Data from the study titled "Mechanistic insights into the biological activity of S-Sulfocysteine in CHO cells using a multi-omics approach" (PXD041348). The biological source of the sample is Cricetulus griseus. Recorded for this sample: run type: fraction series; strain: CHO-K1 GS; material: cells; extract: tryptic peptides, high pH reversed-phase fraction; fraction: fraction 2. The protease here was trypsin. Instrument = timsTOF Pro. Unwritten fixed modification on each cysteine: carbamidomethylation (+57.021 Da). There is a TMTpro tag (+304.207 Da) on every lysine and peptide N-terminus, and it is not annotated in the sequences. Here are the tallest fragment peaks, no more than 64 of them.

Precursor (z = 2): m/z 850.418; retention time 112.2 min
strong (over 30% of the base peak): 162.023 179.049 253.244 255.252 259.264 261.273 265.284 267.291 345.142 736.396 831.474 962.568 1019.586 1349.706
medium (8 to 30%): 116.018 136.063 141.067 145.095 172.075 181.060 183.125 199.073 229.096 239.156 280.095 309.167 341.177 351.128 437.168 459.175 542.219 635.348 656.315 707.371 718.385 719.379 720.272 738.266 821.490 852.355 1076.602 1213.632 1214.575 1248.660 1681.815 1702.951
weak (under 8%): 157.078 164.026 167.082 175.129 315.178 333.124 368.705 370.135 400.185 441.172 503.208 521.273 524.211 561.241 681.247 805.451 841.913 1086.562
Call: GCITIIGGGDTATC, near certain
Elemental formula: C63[13C]7H119N17[15N]2O25S2 | Calculated mass: 1698.8241 Da | Intensity explained: 36% | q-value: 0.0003 | Neutral mass: 1698.821 Da | Peptide ends: one end was not made by the enzyme | Order not fixed by the main ion series: G1-I3, G9-D10
Peak labels: y1 = 179.049 | y2 = 280.095 | y3 = 351.128 | y7 = 681.247 | y8 = 738.266 | b3 = 635.348 | b4 = 736.396 | b6 = 962.568 | b7 = 1019.586 | b8 = 1076.602 | b10 = 1248.660 | b11 = 1349.706 | y3-H2O = 333.124 | y8-H2O = 720.272 | b4-H2O = 718.385 | b5-H2O = 831.474 | p-NH3²⁺ = 841.913 | int. GDTA = 345.142